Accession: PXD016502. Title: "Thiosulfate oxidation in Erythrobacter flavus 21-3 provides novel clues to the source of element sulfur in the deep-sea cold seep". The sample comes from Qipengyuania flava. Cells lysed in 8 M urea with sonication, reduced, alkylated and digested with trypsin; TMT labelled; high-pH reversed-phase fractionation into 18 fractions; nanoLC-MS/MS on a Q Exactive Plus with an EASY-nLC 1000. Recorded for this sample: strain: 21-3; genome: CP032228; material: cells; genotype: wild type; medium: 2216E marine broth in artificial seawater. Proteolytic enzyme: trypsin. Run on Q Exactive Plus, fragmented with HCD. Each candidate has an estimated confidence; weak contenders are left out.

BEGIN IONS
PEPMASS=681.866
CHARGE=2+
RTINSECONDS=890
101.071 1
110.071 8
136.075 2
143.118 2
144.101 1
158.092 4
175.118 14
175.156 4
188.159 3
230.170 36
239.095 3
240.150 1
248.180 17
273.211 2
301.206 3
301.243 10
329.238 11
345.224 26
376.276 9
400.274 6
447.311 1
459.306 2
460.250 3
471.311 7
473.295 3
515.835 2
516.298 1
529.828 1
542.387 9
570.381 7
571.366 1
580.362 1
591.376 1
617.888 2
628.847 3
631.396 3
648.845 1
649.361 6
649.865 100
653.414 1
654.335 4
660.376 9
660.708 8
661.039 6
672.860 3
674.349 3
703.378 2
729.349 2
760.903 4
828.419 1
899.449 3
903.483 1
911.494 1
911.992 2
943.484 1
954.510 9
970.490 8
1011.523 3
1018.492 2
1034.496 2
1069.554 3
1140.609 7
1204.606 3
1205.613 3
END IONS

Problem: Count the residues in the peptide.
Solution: Length: 11 residues.

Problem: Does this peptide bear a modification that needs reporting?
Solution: Yes, a TMT 6/10/11-plex tag on the N-terminus and oxidation on M5.

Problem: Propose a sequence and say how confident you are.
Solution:
* [TMT6plex]-VAAVM[Oxidation]GEDGLR (0.99)

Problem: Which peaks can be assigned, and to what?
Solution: [(158.092, "y1-NH3"), (175.118, "y1"), (230.170, "cleaved tag"), (301.243, "a1"), (329.238, "b1"), (345.224, "y3"), (400.274, "b2"), (460.250, "y4"), (471.311, "b3"), (542.387, "a4"), (570.381, "b4"), (649.865, "prec-CH4SO++"), (653.414, "b5-CH4SO"), (672.860, "prec-H2O++"), (729.349, "y7-CH4SO"), (828.419, "y8-CH4SO"), (903.483, "b7"), (954.510, "b8-CH4SO"), (970.490, "y10-CH4SO"), (1011.523, "b9-CH4SO"), (1034.496, "y10")]

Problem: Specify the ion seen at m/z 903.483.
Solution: The signal at m/z 903.483 corresponds to b7, namely the first 7 residues (VAAVMGE), charge 1+.